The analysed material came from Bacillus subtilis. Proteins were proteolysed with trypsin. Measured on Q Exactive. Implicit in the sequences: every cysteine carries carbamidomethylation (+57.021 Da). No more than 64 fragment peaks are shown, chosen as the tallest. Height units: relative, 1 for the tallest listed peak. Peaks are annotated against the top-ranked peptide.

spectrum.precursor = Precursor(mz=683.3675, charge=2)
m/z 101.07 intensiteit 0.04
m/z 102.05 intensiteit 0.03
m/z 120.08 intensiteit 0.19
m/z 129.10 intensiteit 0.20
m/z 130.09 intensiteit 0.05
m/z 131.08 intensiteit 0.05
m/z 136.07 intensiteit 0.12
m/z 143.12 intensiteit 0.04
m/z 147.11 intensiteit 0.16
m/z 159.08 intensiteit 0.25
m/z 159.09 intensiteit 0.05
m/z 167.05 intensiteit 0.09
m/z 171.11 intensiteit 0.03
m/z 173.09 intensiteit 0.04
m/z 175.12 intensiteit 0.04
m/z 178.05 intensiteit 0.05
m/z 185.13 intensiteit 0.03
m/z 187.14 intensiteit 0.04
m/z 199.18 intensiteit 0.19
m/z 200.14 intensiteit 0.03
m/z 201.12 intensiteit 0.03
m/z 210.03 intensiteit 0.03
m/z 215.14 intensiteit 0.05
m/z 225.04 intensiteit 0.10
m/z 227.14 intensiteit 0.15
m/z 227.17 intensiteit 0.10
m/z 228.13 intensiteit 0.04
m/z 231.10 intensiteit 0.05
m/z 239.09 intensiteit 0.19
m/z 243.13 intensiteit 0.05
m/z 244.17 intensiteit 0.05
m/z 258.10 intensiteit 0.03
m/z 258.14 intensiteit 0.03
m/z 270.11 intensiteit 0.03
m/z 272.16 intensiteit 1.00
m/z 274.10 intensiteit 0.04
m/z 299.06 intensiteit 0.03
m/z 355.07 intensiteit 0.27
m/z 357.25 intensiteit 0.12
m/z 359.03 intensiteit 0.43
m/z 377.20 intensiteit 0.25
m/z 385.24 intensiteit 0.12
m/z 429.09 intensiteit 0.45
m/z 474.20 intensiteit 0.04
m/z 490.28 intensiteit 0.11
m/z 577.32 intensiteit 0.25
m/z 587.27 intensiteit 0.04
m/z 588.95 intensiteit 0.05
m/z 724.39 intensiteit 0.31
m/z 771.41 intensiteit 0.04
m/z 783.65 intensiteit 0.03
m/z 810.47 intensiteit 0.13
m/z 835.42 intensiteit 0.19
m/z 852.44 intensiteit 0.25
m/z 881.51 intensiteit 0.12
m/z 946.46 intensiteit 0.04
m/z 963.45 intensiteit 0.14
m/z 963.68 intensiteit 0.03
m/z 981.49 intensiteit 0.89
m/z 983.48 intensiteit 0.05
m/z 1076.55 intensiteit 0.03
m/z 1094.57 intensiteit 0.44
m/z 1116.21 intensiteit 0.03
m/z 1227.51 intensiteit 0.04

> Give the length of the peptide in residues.
12 residues.

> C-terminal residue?
K, lysine.

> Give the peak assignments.
y1 (147.11), y3 (377.20), y4 (490.28), y5 (577.32), y6 (724.39), y7 (852.44), y8 (981.49), y9 (1094.57), b2 (159.08), b3 (272.16), b4 (385.24), y1-H2O (129.10), y1-NH3 (130.09), y2-H2O (258.14), y7-NH3 (835.42), y9-H2O (1076.55), b7-H2O (771.41), a2 (131.08), a3 (244.17), a4 (357.25), GL-CO internal (143.12), GL internal (171.11), LT-CO internal (187.14), LI-CO internal (199.18), SL internal (201.12), LT internal (215.14), LI internal (227.17), TE internal (231.10), IE internal (243.13), Q immonium (101.07), E immonium (102.05), F immonium (120.08)

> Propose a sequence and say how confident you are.
- TGLIEQFSLTEK, very high, 99%

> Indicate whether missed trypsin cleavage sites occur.
Missed sites: 0.

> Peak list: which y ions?
y1, y3, y4, y5, y6, y7, y8 and y9.

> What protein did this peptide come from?
DNA gyrase subunit A (gyrA, P05653), residues 408 to 419.

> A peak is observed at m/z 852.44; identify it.
Peak m/z 852.44 -> y7: the last 7 residues (QFSLTEK), charge 1+.